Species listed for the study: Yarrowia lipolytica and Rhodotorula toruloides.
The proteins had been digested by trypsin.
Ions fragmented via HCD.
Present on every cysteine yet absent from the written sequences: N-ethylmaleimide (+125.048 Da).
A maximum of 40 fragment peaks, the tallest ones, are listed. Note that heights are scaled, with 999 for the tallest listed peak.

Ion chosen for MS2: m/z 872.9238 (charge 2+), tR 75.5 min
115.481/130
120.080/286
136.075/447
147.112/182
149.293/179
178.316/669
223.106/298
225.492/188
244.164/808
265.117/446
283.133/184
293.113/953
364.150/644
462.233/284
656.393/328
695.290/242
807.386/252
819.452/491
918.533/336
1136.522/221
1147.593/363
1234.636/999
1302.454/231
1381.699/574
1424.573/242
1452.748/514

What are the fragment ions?
y1 at 147.112, y2 at 244.164, y6 at 656.393, y7 at 819.452, y8 at 918.533, y10 at 1147.593, y11 at 1234.636, y12 at 1381.699, y13 at 1452.748, b2 at 293.113, b3 at 364.150, a2 at 265.117, Imm-F at 120.080, Imm-Y at 136.075

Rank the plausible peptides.
1) YEAFSDNVYGELLPK | firm

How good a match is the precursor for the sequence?
By calculation the m/z is 872.9251, which means an error of -1.4 ppm.

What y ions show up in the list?
y1, y2, y6, y7, y8, y10, y11, y12 and y13.

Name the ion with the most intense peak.
m/z 1234.636 is y11: the last 11 residues (SDNVYGELLPK), charge 1+.

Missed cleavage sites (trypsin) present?
Count: 0.